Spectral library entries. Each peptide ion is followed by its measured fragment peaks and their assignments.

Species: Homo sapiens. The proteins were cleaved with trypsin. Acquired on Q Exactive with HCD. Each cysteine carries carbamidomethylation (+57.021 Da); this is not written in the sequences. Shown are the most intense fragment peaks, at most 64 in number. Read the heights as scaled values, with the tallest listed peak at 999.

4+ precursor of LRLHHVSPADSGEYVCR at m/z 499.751
peak_mz = 597.280; rel = 999; label = y4
peak_mz = 136.075; rel = 836; label = imm(Y)
peak_mz = 434.217; rel = 798; label = y3
peak_mz = 335.149; rel = 579; label = y2
peak_mz = 422.250; rel = 448; label = b7++
peak_mz = 563.808; rel = 372; label = b10++
peak_mz = 756.461; rel = 354; label = b6
peak_mz = 102.055; rel = 316; label = imm(E)
peak_mz = 520.335; rel = 285; label = b4
peak_mz = 413.245; rel = 270; label = b7-H2O++
peak_mz = 175.119; rel = 261; label = y1
peak_mz = 843.493; rel = 250; label = b7
peak_mz = 129.102; rel = 214
peak_mz = 657.393; rel = 212; label = b5
peak_mz = 506.296; rel = 202; label = b9++
peak_mz = 318.123; rel = 191; label = y2-NH3
peak_mz = 284.124; rel = 183; label = int(PAD)
peak_mz = 825.482; rel = 181; label = b7-H2O
peak_mz = 329.200; rel = 177; label = b5++
peak_mz = 635.835; rel = 177; label = b12++
peak_mz = 726.322; rel = 176; label = y5
peak_mz = 626.830; rel = 174; label = b12-H2O++
peak_mz = 769.419; rel = 169
peak_mz = 110.071; rel = 168; label = imm(H)
peak_mz = 700.356; rel = 147; label = b13++
peak_mz = 728.466; rel = 146; label = a6
peak_mz = 371.155; rel = 140; label = int(SPAD)
peak_mz = 187.071; rel = 123; label = int(AD)
peak_mz = 235.144; rel = 121
peak_mz = 783.343; rel = 113; label = y6
peak_mz = 378.735; rel = 105; label = b6++
peak_mz = 708.312; rel = 101; label = y5-H2O
peak_mz = 268.202; rel = 100
peak_mz = 470.777; rel = 94; label = b8++
peak_mz = 299.144; rel = 86; label = y4++
peak_mz = 705.387; rel = 76
peak_mz = 315.203; rel = 75
peak_mz = 490.283; rel = 69
peak_mz = 607.325; rel = 68; label = b11++
peak_mz = 364.737; rel = 68
peak_mz = 428.177; rel = 67; label = int(PADSG)
peak_mz = 130.050; rel = 65
peak_mz = 228.134; rel = 63
peak_mz = 598.321; rel = 61; label = b11-H2O++
peak_mz = 185.092; rel = 58; label = int(SP)
peak_mz = 256.129; rel = 58; label = int(SPA)
peak_mz = 200.139; rel = 58
peak_mz = 267.133; rel = 57
peak_mz = 119.049; rel = 55
peak_mz = 170.045; rel = 55
peak_mz = 157.097; rel = 54; label = int(SP-CO)
peak_mz = 691.349; rel = 53; label = b13-H2O++
peak_mz = 169.097; rel = 52; label = int(PA)
peak_mz = 411.223; rel = 52
peak_mz = 159.076; rel = 52; label = int(AD-CO)
peak_mz = 617.825; rel = 51
peak_mz = 686.359; rel = 51
peak_mz = 147.113; rel = 50
peak_mz = 217.612; rel = 50; label = y3++
peak_mz = 798.468; rel = 50
peak_mz = 343.161; rel = 48
peak_mz = 515.209; rel = 48
peak_mz = 353.146; rel = 48
peak_mz = 815.498; rel = 47; label = a7
Confidence in the match: 99%